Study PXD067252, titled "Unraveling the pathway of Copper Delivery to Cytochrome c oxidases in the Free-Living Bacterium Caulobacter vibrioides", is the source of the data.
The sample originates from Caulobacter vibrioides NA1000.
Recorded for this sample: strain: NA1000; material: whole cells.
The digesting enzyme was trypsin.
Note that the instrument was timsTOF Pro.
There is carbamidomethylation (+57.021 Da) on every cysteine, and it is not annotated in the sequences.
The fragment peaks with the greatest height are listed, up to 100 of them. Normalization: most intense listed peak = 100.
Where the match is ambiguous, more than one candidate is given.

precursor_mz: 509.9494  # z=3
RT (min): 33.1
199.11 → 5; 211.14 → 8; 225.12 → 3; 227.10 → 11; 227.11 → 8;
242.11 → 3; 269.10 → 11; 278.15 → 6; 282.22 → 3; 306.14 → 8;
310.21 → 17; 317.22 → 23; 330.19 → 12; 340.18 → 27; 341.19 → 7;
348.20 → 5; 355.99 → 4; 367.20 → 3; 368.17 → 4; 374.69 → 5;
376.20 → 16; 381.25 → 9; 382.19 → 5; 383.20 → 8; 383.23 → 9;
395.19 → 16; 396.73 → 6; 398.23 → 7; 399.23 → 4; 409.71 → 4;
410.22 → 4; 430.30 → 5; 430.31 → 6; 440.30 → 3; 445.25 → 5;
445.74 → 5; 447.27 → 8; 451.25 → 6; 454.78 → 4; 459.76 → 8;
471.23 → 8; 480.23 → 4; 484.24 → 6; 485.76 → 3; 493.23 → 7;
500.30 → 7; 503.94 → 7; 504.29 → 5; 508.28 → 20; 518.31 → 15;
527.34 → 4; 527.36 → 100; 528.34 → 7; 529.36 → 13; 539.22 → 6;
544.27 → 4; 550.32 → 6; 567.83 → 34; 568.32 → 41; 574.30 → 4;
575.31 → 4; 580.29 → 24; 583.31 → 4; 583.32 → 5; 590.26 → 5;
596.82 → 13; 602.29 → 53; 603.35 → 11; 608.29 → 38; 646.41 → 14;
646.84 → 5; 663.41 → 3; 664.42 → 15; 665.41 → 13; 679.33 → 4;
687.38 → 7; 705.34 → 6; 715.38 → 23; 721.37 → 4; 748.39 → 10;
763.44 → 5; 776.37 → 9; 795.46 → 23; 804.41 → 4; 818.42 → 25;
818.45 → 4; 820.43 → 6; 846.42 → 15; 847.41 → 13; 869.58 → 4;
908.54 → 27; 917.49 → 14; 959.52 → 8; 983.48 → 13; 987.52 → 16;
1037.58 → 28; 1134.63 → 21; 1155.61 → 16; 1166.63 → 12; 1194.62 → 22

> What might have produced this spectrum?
{"QPPAPEIMHPLVAK": "secure"}

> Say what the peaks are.
b(3)-NH3 = 306.14, internal PLV = 310.21, y(3) = 317.22, internal HPL = 348.20, b(4)-H2O = 376.20, internal PLVA = 381.25, internal IMH = 382.19, internal PAPE = 395.19, y(7)²⁺ = 398.23, y(4) = 430.30, internal HPLV = 447.27, y(8)²⁺ = 454.78, precursor-H2O³⁺ = 503.94, y(5) = 527.36, y(10)²⁺ = 567.83, y(10)²⁺ iso1 = 568.32, b(6)-H2O = 602.29, y(11)²⁺ = 603.35, internal PEIMH = 608.29, b(12)-H2O²⁺ = 646.84, y(6) = 664.42, internal PEIMHP = 705.34, b(7)-H2O = 715.38, y(7) = 795.46, b(8)-H2O = 846.42, b(8)-NH3 = 847.41, y(8) = 908.54, b(9)-H2O = 983.48, y(9) = 1037.58, y(10) = 1134.63

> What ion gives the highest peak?
m/z 527.36 represents y(5), namely the last 5 residues (PLVAK), charge 1+.

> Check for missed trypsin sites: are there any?
None.

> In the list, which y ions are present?
y3, y4, y5, y6, y7, y8, y9, y10 and y11.

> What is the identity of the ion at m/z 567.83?
What appears at m/z 567.83 is y(10)²⁺, namely the last 10 residues (PEIMHPLVAK), charge 2+.